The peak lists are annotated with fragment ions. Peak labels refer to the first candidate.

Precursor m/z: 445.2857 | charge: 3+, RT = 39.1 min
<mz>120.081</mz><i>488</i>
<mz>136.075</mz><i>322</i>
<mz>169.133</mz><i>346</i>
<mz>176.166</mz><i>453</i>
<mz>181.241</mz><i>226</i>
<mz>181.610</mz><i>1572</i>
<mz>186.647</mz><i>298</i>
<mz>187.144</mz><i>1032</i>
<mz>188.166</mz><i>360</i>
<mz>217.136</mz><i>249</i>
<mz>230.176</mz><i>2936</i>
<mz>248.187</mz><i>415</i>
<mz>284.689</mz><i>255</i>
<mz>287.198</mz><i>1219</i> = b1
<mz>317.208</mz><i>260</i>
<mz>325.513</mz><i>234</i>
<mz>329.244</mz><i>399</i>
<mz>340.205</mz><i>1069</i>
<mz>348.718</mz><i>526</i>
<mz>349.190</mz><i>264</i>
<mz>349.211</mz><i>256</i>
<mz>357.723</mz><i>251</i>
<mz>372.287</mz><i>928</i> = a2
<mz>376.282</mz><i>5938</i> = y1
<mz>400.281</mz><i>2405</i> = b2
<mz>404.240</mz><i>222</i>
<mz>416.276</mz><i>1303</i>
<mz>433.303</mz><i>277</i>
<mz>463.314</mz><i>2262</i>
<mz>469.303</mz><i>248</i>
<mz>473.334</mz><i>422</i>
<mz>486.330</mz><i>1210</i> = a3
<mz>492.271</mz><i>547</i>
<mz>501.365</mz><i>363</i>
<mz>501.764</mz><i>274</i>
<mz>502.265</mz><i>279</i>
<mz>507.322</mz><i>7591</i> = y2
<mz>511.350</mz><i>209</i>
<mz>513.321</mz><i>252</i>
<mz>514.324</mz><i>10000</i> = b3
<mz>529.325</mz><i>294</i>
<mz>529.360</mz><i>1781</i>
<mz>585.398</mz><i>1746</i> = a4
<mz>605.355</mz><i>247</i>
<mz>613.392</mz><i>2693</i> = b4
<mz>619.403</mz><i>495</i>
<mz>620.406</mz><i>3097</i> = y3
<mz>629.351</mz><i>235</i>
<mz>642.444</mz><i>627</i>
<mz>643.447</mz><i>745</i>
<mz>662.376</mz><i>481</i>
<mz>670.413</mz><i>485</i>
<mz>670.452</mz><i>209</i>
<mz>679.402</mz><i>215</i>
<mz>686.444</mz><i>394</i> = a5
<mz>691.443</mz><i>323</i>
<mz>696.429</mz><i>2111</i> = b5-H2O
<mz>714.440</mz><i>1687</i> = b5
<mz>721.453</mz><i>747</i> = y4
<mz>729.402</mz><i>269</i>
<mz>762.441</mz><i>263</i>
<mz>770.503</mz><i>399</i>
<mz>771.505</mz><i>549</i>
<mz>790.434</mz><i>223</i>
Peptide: [+229.1629]-GLNVTIMK[+229.1629], 99%
Theoretical neutral mass: 1332.8205 Da
Mass error: +11.1 ppm
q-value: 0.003
From protein: CTP synthase (pyrG, P0A7E7)
Position in protein: 33-40
Organism: Escherichia coli
Measured neutral mass: 1332.835 Da

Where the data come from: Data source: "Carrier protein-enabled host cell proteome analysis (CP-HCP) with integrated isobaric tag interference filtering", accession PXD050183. The sample was prepared from Escherichia coli. Sample conditions: strain: DH5-alpha; material: cell lysate digest; medium: LB broth. Enzymatic digestion was performed using trypsin. Fragmentation was carried out by HCD, with Orbitrap Fusion as the instrument.